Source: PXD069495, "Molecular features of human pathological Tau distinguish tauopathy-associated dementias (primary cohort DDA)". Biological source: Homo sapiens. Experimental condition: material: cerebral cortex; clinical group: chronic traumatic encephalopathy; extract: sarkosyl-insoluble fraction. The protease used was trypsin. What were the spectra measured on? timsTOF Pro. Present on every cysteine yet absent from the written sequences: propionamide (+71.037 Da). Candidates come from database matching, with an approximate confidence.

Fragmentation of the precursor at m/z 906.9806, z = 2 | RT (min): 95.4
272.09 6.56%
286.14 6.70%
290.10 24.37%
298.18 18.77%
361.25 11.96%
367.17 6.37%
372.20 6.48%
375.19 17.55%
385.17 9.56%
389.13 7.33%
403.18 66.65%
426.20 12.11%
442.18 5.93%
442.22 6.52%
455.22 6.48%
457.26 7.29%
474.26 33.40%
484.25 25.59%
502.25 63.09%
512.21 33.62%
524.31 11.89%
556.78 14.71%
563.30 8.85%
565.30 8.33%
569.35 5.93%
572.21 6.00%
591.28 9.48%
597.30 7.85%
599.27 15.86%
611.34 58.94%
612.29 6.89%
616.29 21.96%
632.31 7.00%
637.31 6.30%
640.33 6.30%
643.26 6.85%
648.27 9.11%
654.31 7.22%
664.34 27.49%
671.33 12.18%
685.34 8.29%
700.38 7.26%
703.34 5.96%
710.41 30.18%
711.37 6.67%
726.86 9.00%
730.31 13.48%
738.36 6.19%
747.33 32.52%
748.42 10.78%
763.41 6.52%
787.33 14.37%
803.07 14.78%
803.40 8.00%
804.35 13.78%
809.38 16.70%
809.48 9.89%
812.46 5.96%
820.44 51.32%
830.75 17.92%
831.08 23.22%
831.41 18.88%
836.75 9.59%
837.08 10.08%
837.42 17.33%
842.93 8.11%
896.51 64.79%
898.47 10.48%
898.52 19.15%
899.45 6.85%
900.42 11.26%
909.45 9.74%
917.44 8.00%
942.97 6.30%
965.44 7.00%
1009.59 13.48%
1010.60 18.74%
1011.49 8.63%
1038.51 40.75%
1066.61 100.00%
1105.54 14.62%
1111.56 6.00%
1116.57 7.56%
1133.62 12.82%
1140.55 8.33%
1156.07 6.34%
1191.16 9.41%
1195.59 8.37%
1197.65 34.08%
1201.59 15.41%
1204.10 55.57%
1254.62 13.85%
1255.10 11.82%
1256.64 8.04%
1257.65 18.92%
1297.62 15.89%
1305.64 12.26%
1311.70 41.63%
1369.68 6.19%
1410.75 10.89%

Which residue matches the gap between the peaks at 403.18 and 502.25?
The gap comes to 99.07. The residue that fits is valine (V), residue mass 99.07.

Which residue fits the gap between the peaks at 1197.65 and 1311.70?
The observed gap, 114.05, agrees with the residue mass of asparagine (N), 114.04.

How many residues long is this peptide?
Its length is 17 residues.

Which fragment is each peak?
524.31: y4
611.34: y5
710.41: y6
809.48: y7
896.51: y8
1009.59: y9
1066.61: y10
1197.65: y11
1311.70: y12
290.10: b3
403.18: b4
502.25: b5
616.29: b6
747.33: b7
804.35: b8
917.44: b9
272.09: b3-H2O
385.17: b4-H2O
730.31: b7-NH3
787.33: b8-NH3
900.42: b9-NH3
375.19: a4
474.26: a5

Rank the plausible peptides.
SSDLVNMGISVVSYTLK (99%)